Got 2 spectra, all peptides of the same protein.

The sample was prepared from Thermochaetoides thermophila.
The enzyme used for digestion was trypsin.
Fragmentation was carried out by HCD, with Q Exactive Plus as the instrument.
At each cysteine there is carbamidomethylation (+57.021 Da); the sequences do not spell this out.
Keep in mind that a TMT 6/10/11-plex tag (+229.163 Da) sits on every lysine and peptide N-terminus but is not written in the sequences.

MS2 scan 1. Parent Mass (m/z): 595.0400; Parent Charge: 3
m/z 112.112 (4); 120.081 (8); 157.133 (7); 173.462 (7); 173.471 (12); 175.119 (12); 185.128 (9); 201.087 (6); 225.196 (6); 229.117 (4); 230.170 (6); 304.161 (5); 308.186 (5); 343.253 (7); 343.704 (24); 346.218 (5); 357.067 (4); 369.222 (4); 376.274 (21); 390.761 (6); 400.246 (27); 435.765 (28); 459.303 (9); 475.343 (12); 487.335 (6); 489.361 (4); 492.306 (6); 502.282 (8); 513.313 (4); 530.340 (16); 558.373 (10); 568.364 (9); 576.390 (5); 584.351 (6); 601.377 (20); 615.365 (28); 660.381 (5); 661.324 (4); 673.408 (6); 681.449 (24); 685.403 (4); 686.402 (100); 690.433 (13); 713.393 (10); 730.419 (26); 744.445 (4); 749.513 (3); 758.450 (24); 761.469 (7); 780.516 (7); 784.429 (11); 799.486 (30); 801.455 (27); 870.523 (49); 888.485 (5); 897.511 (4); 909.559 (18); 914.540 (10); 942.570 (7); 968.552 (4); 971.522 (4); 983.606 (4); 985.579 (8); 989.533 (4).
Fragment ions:
| m/z | ion |
|---|---|
| 376.274 | y1+ |
| 475.343 | y2+ |
| 576.390 | y3+ |
| 690.433 | y4+ |
| 761.469 | y5+ |
| 343.253 | b1+ |
| 568.364 | b4+ |
| 681.449 | b5+ |
| 780.516 | b6+ |
| 909.559 | b7+ |
| 673.408 | y4-NH3+ |
| 744.445 | y5-NH3+ |
| 985.579 | y7-H2O+ |
| 230.170 | whole tag |
Top candidate: IPGALVELANTVK
Conf.: high

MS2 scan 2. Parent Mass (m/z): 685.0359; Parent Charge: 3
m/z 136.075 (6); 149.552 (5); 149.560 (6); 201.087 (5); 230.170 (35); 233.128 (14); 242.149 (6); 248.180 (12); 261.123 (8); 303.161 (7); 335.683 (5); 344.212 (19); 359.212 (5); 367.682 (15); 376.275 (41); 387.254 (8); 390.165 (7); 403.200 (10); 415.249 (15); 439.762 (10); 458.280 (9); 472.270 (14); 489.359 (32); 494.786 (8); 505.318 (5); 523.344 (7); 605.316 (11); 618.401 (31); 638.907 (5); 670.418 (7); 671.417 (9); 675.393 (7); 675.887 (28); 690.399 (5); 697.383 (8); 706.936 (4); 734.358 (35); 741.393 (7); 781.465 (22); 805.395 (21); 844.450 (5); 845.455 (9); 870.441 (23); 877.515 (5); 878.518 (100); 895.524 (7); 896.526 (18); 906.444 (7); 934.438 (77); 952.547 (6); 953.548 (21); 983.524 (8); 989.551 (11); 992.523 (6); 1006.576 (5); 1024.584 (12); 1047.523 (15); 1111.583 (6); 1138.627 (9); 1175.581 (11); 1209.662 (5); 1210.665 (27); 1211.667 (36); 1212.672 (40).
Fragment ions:
| m/z | ion |
|---|---|
| 376.275 | y1+ |
| 489.359 | y2+ |
| 618.401 | y3+ |
| 781.465 | y4+ |
| 878.518 | y5+ |
| 439.762 | y5++ |
| 1006.576 | y6+ |
| 359.212 | b1+ |
| 458.280 | b2+ |
| 605.316 | b3+ |
| 734.358 | b4+ |
| 805.395 | b5+ |
| 934.438 | b6+ |
| 1047.523 | b7+ |
| 1175.581 | b8+ |
| 989.551 | y6-NH3+ |
| 494.786 | y6-H2O++ |
| 741.393 | b5-CH4SO+ |
| 870.441 | b6-CH4SO+ |
| 983.524 | b7-CH4SO+ |
| 1111.583 | b8-CH4SO+ |
| 906.444 | a6+ |
| 201.087 | int. EA |
| 233.128 | int. PY-CO |
| 242.149 | int. IQ |
| 261.123 | int. PY |
| 390.165 | int. PYE |
| 136.075 | immonium Y |
| 230.170 | whole tag |
Top candidate: EVM[Oxidation]EAEIQPYELK
Conf.: high
Further peaks fit a co-eluting peptide: NAGPGAFFK [z=2] - b2+ 415.249, b3+ 472.270, y2+ 523.344, b6+ 697.383, b7+ 844.450, y6+ 895.524, y7+ 952.547

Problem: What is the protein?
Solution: Putative thiamin pyrophosphate binding protein (CTHT_0021400, G0S3I7, Chaetomium thermophilum).

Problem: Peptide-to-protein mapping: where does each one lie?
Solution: EVMEAEIQPYELK (288-300), IPGALVELANTVK (343-355).

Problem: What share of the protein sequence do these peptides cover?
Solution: Residues covered: 26; residues in the protein: 699; coverage: 4%.